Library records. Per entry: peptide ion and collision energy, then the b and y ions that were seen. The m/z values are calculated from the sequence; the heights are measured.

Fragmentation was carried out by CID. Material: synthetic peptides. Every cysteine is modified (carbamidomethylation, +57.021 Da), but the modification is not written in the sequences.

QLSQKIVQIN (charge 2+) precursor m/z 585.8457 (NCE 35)
242.150 : 0.13 b2+, 246.145 : 0.29 y2+
293.171 : 0.01 b5++, 329.182 : 0.03 b3+
374.203 : 0.31 y3+, 399.248 : 0.02 b7++
421.758 : 0.01 y7++, 457.241 : 0.06 b4+
463.277 : 0.31 b8++, 465.274 : 0.09 y8++
473.272 : 0.16 y4+, 519.819 : 1.00 b9++
586.356 : 0.01 y5+, 698.420 : 0.13 b6+
714.451 : 0.12 y6+, 797.488 : 0.42 b7+
842.509 : 0.06 y7+, 925.547 : 0.42 b8+
929.541 : 0.38 y8+, 1038.631 : 0.08 b9+
1042.625 : 0.01 y9+

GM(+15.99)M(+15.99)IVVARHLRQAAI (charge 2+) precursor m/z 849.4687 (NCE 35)
352.100 : 0.02 b3+, 402.235 : 0.01 y4+
465.184 : 0.01 b4+, 482.794 : 0.01 y8++
518.312 : 0.02 y9++, 558.336 : 0.06 y5+
564.252 : 0.02 b5+, 567.846 : 0.02 y10++
617.381 : 0.01 y11++, 648.855 : 0.12 b11++
663.320 : 0.04 b6+, 671.420 : 0.07 y6+
712.884 : 0.03 b12++, 734.358 : 0.04 b7+
747.440 : 0.06 y13++, 748.403 : 0.05 b13++
783.921 : 0.21 b14++, 808.479 : 1.00 y7+
890.459 : 0.04 b8+, 964.580 : 0.01 y8+
1027.518 : 0.01 b9+, 1035.617 : 0.01 y9+
1134.685 : 0.01 y10+, 1140.602 : 0.02 b10+
1233.754 : 0.01 y11+, 1296.703 : 0.01 b11+

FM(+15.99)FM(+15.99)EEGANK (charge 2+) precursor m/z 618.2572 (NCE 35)
261.156 : 0.06 y2+, 295.111 : 0.19 b2+
324.153 : 0.01 y6++, 332.193 : 0.02 y3+
389.214 : 0.15 y4+, 397.671 : 0.01 y7++
442.180 : 0.07 b3+, 471.205 : 0.06 y8++
518.257 : 0.10 y5+, 544.723 : 0.10 y9++
589.215 : 0.08 b4+, 647.299 : 0.13 y6+
718.258 : 0.06 b5+, 794.335 : 0.15 y7+
847.300 : 0.08 b6+, 904.322 : 0.02 b7+
941.403 : 1.00 y8+, 975.359 : 0.07 b8+
1088.439 : 0.02 y9+, 1089.402 : 0.06 b9+

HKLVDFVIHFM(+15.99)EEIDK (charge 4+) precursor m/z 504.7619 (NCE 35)
147.113 : 0.03 y1+, 160.109 : 0.01 b4+++
188.116 : 0.01 y3++, 198.452 : 0.01 b5+++
247.475 : 0.09 b6+++, 262.140 : 0.07 y2+
266.161 : 0.06 b2+, 297.174 : 0.38 b5++
317.158 : 0.01 y5++, 318.192 : 0.01 b8+++
363.878 : 0.04 b9+++, 370.708 : 0.18 b6++
375.224 : 0.12 y3+, 379.245 : 0.03 b3+
393.190 : 0.01 y9+++, 412.901 : 0.09 b10+++
420.242 : 0.10 b7++, 426.213 : 0.02 y10+++
461.913 : 0.07 b11+++, 464.210 : 0.39 y7++
475.236 : 0.09 y11+++, 478.314 : 0.11 b4+
513.578 : 0.02 y12+++, 532.740 : 0.24 y8++
545.314 : 0.32 b9++, 546.601 : 0.04 y13+++
547.941 : 0.23 b13+++, 584.296 : 0.01 y14+++
589.282 : 0.66 y9++, 593.341 : 0.12 b5+
618.848 : 0.10 b10++, 626.994 : 0.44 y15+++
633.309 : 0.69 y5+, 638.816 : 0.54 y10++
692.366 : 0.07 b11++, 712.350 : 1.00 y11++
740.409 : 0.04 b6+, 756.887 : 0.14 b12++
769.863 : 0.34 y12++, 780.344 : 0.08 y6+
819.398 : 0.02 y13++, 821.408 : 0.47 b13++
839.477 : 0.03 b7+, 877.950 : 0.08 b14++
927.413 : 0.11 y7+, 952.561 : 0.03 b8+
1064.472 : 0.04 y8+, 1089.620 : 0.01 b9+
1177.556 : 0.01 y9+, 1276.624 : 0.01 y10+

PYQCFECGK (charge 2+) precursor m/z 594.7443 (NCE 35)
204.134 : 0.04 y2+, 261.123 : 0.27 b2+
320.642 : 0.01 y5++, 364.165 : 0.25 y3+
389.182 : 0.28 b3+, 400.657 : 0.01 y6++
464.686 : 0.05 y7++, 493.208 : 0.14 y4+
546.218 : 0.12 y8++, 549.213 : 0.12 b4+
640.276 : 0.21 y5+, 696.281 : 0.06 b5+
800.307 : 0.78 y6+, 825.324 : 0.13 b6+
928.365 : 1.00 y7+, 985.354 : 0.06 b7+
1042.376 : 0.03 b8+, 1091.428 : 0.26 y8+

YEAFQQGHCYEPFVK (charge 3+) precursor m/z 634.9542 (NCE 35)
197.128 : 0.01 y3++, 246.181 : 0.01 y2+
293.113 : 0.59 b2+, 310.176 : 0.01 y5++
364.150 : 0.16 b3+, 393.250 : 0.01 y3+
471.723 : 0.01 y7++, 481.212 : 0.01 b8++
490.302 : 0.14 y4+, 511.219 : 0.03 b4+
540.253 : 0.06 y8++, 561.227 : 0.03 b9++
568.763 : 0.22 y9++, 619.345 : 0.06 y5+
639.277 : 0.01 b5+, 642.759 : 0.01 b10++
696.822 : 0.13 y11++, 707.280 : 0.02 b11++
755.806 : 0.01 b12++, 767.336 : 0.03 b6+
770.356 : 1.00 y12++, 782.408 : 0.03 y6+
824.357 : 0.01 b7+, 829.341 : 0.03 b13++
870.396 : 0.56 y14++, 878.875 : 0.04 b14++
942.439 : 0.05 y7+, 961.416 : 0.01 b8+
1079.498 : 0.01 y8+, 1121.447 : 0.07 b9+
1136.519 : 0.03 y9+, 1264.578 : 0.01 y10+
1413.553 : 0.01 b11+

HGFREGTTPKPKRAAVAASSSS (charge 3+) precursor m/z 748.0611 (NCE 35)
280.114 : 0.01 y3+, 314.154 : 0.01 b5++
342.156 : 0.02 b3+, 367.146 : 0.01 y4+
393.188 : 0.02 b7++, 438.183 : 0.02 y5+
443.712 : 0.08 b8++, 453.736 : 0.01 y10++
492.238 : 0.02 b9++, 498.257 : 0.03 b4+
509.220 : 0.02 y6+, 556.286 : 0.43 b10++
566.309 : 0.11 y12++, 608.289 : 0.04 y7+
627.300 : 0.13 b5+, 668.860 : 0.21 b12++
678.883 : 0.33 y14++, 684.321 : 1.00 b6+
750.363 : 0.01 y9+, 782.429 : 0.05 b14++
785.369 : 0.02 b7+, 808.442 : 0.10 y17++
817.947 : 0.16 b15++, 867.482 : 0.45 b16++
886.417 : 0.10 b8+, 903.000 : 0.38 b17++
906.464 : 0.07 y10+, 938.519 : 0.70 b18++
951.014 : 0.05 y19++, 982.035 : 0.15 b19++
983.469 : 0.05 b9+, 1024.548 : 0.05 y20++
1025.551 : 0.18 b20++, 1034.559 : 0.04 y11+
1053.059 : 0.11 y21++, 1111.564 : 0.14 b10+
1131.612 : 0.36 y12+, 1208.617 : 0.01 b11+
1259.707 : 0.01 y13+, 1336.712 : 0.01 b12+
1356.759 : 0.02 y14+

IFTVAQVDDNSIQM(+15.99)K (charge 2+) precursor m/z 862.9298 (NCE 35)
261.160 : 0.01 b2+, 294.148 : 0.13 y2+
362.207 : 0.06 b3+, 422.207 : 0.28 y3+
461.276 : 0.10 b4+, 483.713 : 0.01 y8++
532.313 : 0.08 b5+, 533.248 : 0.03 y9++
535.291 : 0.16 y4+, 597.277 : 0.05 y10++
622.323 : 0.16 y5+, 632.796 : 0.05 y11++
660.372 : 0.18 b6+, 682.330 : 0.05 y12++
732.854 : 0.23 y13++, 736.366 : 0.17 y6+
759.440 : 0.38 b7+, 806.388 : 0.03 y14++
851.393 : 0.17 y7+, 874.467 : 0.03 b8+
966.420 : 1.00 y8+, 989.494 : 0.13 b9+
1065.488 : 0.52 y9+, 1103.537 : 0.08 b10+
1190.569 : 0.08 b11+, 1193.547 : 0.44 y10+
1264.584 : 0.46 y11+, 1303.653 : 0.25 b12+
1363.652 : 0.10 y12+, 1431.711 : 0.16 b13+
1464.700 : 0.02 y13+, 1578.747 : 0.11 b14+

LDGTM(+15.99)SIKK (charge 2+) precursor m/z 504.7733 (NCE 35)
147.113 : 0.02 y1+, 229.118 : 0.08 b2+
238.166 : 0.01 y4++, 275.208 : 0.04 y2+
286.140 : 0.02 b3+, 311.683 : 0.02 y5++
362.207 : 0.02 y6++, 387.187 : 0.02 b4+
388.292 : 0.03 y3+, 390.718 : 1.00 y7++
431.721 : 0.01 b8++, 448.231 : 0.33 y8++
475.324 : 0.07 y4+, 534.223 : 0.01 b5+
621.255 : 0.02 b6+, 622.359 : 0.06 y5+
723.407 : 0.03 y6+, 734.339 : 0.05 b7+
780.428 : 0.30 y7+, 862.434 : 0.10 b8+
895.455 : 0.07 y8+

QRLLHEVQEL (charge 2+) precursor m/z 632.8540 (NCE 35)
261.145 : 0.09 y2+, 285.167 : 0.04 b2+
324.701 : 0.03 b5++, 377.690 : 0.01 y6++
389.203 : 0.27 y3+, 389.222 : 0.27 b6++
398.251 : 0.04 b3+, 438.756 : 0.19 b7++
490.774 : 0.01 y8++, 502.785 : 0.68 b8++
511.335 : 0.23 b4+, 567.307 : 1.00 b9++
568.825 : 0.01 y9++, 617.314 : 0.08 y5+
648.394 : 0.23 b5+, 754.373 : 0.17 y6+
777.437 : 0.21 b6+, 867.457 : 0.01 y7+
876.505 : 0.35 b7+, 980.541 : 0.03 y8+
1004.564 : 0.12 b8+, 1133.606 : 0.01 b9+
1136.642 : 0.01 y9+

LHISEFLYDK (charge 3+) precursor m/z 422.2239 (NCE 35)
147.113 : 0.25 y1+, 213.105 : 0.07 y3++
226.137 : 0.05 b4++, 251.150 : 0.05 b2+
262.140 : 0.20 y2+, 269.647 : 0.43 y4++
290.658 : 0.17 b5++, 343.181 : 0.43 y5++
364.192 : 0.84 b6++, 364.234 : 0.84 b3+
407.703 : 0.32 y6++, 425.203 : 0.05 y3+
451.219 : 0.04 y7++, 451.266 : 0.04 b4+
502.266 : 0.17 b8++, 507.761 : 0.01 y8++
538.287 : 1.00 y4+, 559.779 : 0.05 b9++
576.290 : 0.02 y9++, 580.309 : 0.46 b5+
685.356 : 0.16 y5+, 727.377 : 0.82 b6+
814.398 : 0.01 y6+, 840.461 : 0.03 b7+

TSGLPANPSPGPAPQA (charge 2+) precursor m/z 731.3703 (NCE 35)
218.114 : 0.01 y2+, 246.108 : 0.07 b3+
315.166 : 0.18 y3+, 359.193 : 0.15 b4+
386.203 : 0.01 y4+, 456.245 : 0.01 b5+
483.256 : 0.09 y5+, 527.282 : 0.09 b6+
540.278 : 0.14 y6+, 637.330 : 0.21 y7+
641.325 : 0.19 b7+, 724.362 : 0.05 y8+
821.415 : 0.15 y9+, 825.410 : 0.02 b9+
922.463 : 0.09 b10+, 935.458 : 0.11 y10+
979.484 : 0.02 b11+, 1006.495 : 0.05 y11+
1076.537 : 0.03 b12+, 1103.548 : 1.00 y12+
1147.574 : 0.19 b13+, 1216.632 : 0.01 y13+
1244.627 : 0.01 b14+, 1273.654 : 0.01 y14+
1360.686 : 0.01 y15+

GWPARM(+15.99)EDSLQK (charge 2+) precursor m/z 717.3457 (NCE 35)
244.108 : 0.05 b2+, 275.171 : 0.05 y2+
341.161 : 0.01 b3+, 360.182 : 0.01 y6++
388.255 : 0.03 y3+, 412.198 : 0.01 b4+
475.287 : 0.86 y4+, 480.206 : 0.01 b8++
511.750 : 0.03 y8++, 523.722 : 0.04 b9++
547.269 : 0.02 y9++, 568.299 : 0.05 b5+
580.264 : 0.05 b10++, 590.314 : 0.15 y5+
595.795 : 0.81 y10++, 644.293 : 0.06 b11++
688.835 : 0.02 y11++, 844.377 : 0.12 b7+
866.392 : 0.05 y7+, 959.404 : 1.00 b8+
1022.494 : 0.01 y8+, 1046.436 : 0.05 b9+
1093.531 : 0.02 y9+, 1159.520 : 0.24 b10+
1190.583 : 0.13 y10+, 1287.579 : 0.21 b11+